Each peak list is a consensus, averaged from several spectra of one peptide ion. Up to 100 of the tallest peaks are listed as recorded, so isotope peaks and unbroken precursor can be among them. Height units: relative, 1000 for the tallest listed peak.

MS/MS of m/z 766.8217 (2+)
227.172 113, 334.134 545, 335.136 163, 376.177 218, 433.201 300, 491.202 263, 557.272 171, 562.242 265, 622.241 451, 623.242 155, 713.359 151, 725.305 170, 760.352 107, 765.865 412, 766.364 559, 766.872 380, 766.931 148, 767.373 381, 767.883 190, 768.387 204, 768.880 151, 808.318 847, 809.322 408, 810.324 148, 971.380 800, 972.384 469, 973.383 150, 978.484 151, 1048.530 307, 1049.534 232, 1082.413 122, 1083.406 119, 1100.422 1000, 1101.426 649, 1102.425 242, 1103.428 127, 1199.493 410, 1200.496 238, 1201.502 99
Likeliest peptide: DAFVEYWMDDNK (near certain)
Modifications: none; Molecular formula: C69H93N15O23S; Calculated monoisotopic mass: 1531.6289 Da; Explained intensity: 70%; Bonds covered: 7 of 11; Order taken from the database: D1-F3, D10-K12
Fragment annotation:
ion	m/z
y8	1100.422
y6	808.318
y7	971.380
y8 iso1	1101.426
b3	334.134
y7 iso1	972.384
y5	622.241
y9	1199.493
y6 iso1	809.322
b4	433.201
b5	562.242
y4	491.202
y8 iso2	1102.425
y9 iso1	1200.496
y3	376.177
b6	725.305
b3 iso1	335.136
y5 iso1	623.242
y7 iso2	973.383
y6 iso2	810.324
y8 iso3	1103.428
y8-H2O	1082.413
y8-H2O iso1	1083.406
y9 iso2	1201.502

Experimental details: This one is from Zea mays. Ion dissociation was performed by CID.